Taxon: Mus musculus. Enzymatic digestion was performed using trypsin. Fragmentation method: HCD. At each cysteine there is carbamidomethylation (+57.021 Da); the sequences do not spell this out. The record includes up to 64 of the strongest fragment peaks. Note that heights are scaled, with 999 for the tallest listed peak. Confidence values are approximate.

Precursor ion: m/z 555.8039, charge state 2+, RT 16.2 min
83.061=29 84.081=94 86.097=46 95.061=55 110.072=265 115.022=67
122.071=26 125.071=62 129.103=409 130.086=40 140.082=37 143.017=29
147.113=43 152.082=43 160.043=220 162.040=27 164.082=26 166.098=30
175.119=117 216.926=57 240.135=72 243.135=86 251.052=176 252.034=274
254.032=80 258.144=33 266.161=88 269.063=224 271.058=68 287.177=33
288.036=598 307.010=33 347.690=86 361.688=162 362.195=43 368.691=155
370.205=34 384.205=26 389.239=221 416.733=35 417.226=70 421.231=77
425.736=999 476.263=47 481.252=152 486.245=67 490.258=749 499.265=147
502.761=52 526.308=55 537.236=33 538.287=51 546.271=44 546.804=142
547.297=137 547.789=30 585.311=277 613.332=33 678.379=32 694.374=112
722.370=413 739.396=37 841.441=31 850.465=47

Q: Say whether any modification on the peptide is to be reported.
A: None.

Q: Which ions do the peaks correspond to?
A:
389.24: y3 +KEL
370.21: y6++ +NVH
486.25: b4
585.31: b5 +V
722.37: b6 +H
361.69: b6++
850.47: b7 +K
425.74: b7++
490.26: b8++ +E
243.14: y2-H2O
416.73: b7-H2O++
417.23: b7-NH3++
481.25: b8-H2O++
694.37: a6
546.80: prec-H2O++
547.30: prec-NH3++
240.14: int(KE-H2O)
258.14: int(KE)
266.16: int(HK)
84.08: imm(K-NH3)
86.10: imm(L/I)
110.07: imm(H)

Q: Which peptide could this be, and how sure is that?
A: RSQNVHKEL
Match confidence: near certain

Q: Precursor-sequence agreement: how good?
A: m/z calculated: 555.8044. Resulting error: -0.8 ppm.

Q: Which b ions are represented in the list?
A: b4, b5, b6, b7 and b8.